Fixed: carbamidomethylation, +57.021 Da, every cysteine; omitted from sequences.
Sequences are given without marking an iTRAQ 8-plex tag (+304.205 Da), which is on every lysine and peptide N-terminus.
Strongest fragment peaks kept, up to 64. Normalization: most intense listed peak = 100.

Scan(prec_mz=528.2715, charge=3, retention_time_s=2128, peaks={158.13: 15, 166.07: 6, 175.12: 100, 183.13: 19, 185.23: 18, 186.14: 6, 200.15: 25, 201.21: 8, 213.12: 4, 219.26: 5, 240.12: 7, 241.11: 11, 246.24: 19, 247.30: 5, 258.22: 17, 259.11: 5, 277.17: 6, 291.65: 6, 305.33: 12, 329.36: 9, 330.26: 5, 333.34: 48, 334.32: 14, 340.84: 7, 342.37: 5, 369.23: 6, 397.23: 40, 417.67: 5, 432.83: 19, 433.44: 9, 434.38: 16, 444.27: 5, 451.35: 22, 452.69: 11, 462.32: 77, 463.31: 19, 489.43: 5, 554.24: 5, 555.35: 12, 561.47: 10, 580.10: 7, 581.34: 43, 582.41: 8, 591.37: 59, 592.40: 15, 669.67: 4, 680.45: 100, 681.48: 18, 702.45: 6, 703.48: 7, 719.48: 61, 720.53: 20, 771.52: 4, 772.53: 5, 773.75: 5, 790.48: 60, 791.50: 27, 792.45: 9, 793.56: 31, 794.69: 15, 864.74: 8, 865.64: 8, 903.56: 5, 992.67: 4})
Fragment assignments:
- 158.13: y1-NH3
- 175.12: y1
- 246.24: y2
- 333.34: y3
- 432.83: b5²⁺
- 434.38: b1
- 444.27: y4-H2O
- 452.69: y8²⁺
- 462.32: y4
- 463.31: y4 iso1
- 561.47: b7²⁺
- 581.34: b2
- 582.41: b2 iso1
- 591.37: y5
- 592.40: y5 iso1
- 680.45: b3
- 681.48: b3 iso1
- 719.48: y6
- 720.53: y6 iso1
- 790.48: y7
- 791.50: y7 iso1
- 793.56: b4
- 794.69: b4 iso1
- 903.56: y8
- 992.67: b6
Rank 1: EM(+15.99)VLAQEESAR - 99%
Molecular formula: C58[13C]7H111N18[15N]O24S; Theoretical neutral mass: 1581.7975 Da; Error: -3.1 ppm; Bond coverage: 10 of 10; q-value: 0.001; Source protein: ELKS/RAB6-interacting/CAST family member 1 (Erc1, A0A8I6GKZ4); Observed mass: 1581.793 Da

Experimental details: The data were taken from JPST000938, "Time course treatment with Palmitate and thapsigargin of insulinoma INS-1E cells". Biological source: Rattus rattus. Sample details: material: INS-1E insulinoma cells; strain: INS-1E. Protease: trypsin. MS instrument: LTQ Orbitrap Velos | fragmentation: CID. Expect fragment mass errors of up to 0.5 m/z.